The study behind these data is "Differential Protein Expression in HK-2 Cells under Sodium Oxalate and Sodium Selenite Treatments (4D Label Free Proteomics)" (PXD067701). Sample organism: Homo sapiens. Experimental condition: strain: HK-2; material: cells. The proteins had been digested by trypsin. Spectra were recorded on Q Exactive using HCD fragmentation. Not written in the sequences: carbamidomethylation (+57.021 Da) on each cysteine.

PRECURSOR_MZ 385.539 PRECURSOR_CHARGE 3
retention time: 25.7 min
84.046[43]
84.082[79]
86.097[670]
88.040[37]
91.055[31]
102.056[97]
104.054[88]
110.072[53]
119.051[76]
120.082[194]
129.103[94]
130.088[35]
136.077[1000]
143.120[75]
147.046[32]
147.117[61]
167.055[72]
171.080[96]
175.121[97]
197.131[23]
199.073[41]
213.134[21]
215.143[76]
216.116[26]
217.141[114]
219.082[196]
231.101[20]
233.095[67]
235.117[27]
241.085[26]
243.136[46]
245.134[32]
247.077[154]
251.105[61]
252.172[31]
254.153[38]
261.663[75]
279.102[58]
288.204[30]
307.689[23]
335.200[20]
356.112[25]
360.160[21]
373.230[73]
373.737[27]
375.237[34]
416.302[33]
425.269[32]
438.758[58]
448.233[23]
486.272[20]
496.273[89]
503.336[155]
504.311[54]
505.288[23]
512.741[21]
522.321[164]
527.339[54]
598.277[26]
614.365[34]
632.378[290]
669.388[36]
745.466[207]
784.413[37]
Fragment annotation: imm(Y) (136.077) | imm(L/I) (86.097) | y5 (632.378) | y6 (745.466) | int DM-CO (219.082) | y4 (503.336) | int DM (247.077) | int ML-CO (217.141) | imm(E) (102.056) | y1-H2O (129.103) | y8²⁺ (496.273) | imm(M) (104.054) | imm(K-NH3) (84.082) | int LE-CO (215.143) | a2 (251.105) | y1 (147.117) | b2 (279.102) | y7²⁺ (438.758) | int LE (243.136) | imm(E-H2O) (84.046) | imm(D) (88.040) | y1-NH3 (130.088) | y5-H2O (614.365) | y3 (416.302) | int ML (245.134) | y4²⁺ (252.172) | y5-H2O²⁺ (307.689) | int DML (360.160) | int ESIR (486.272)
Call: YDMLESIRK (firm, 99%)
Modified residues: none
Chemical formula: C50H83N13O16S
Explained intensity: 69%
Cleavages seen: 7 of 8
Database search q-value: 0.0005
Stretches of unproven order: I7-R8